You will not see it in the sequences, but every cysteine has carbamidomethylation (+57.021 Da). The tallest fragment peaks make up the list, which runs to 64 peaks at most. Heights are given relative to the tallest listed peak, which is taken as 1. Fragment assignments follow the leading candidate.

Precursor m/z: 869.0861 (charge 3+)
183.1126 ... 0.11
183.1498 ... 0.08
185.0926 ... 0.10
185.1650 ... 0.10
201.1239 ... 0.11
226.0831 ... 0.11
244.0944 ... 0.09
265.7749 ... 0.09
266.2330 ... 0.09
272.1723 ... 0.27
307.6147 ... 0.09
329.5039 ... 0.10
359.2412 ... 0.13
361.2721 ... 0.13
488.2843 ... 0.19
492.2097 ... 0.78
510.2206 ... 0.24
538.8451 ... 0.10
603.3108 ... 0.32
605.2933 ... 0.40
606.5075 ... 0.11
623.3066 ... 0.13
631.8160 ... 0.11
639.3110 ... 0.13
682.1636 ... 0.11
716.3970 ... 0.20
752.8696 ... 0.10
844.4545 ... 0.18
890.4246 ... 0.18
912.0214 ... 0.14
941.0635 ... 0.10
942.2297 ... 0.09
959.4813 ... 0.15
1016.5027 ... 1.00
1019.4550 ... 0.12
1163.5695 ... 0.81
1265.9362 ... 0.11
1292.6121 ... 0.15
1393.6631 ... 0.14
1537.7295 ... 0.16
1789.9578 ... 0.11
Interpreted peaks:
y3 359.24
y4 488.28
y5 603.31
y6 716.40
y7 844.45
y8 959.48
y9 1016.50
y10 1163.57
y11 1292.61
y12 1393.66
y14 1537.73
b5 510.22
b6 623.31
b5-18 492.21
b6-18 605.29
a2 183.11
internal-PS 185.09
internal-SL 201.12
internal-DQ 244.09
Proposed peptides:
- [-17.0265]-QVDPSLLGFQGSTEFGDQLDEALR: 99%
Modifications: cyclisation to pyroglutamate on the N-terminus
Theoretical neutral mass: 2604.2344 Da
Intensity explained: 68%
Cleavages seen: 13 of 23
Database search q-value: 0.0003
Source protein: Carbamoyl phosphate synthase arginine-specific large chain (CPA2, P03965)
Species: Saccharomyces cerevisiae
Measured neutral mass: 2604.236 Da
Residues the ladder does not order: Q1-S5, L7-Q10, G11-S12, A22-R24

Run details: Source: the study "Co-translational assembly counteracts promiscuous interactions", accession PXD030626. Sample: Saccharomyces cerevisiae. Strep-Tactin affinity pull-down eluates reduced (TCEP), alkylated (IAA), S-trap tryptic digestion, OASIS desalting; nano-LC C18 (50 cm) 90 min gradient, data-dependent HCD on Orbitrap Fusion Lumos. Sample details: material: affinity pull-down eluate. Protease used: trypsin. The experiment used Orbitrap Fusion Lumos as its mass spectrometer. These are deconvoluted peaks, so an ion of higher charge, the precursor included, can appear at its 1+ m/z.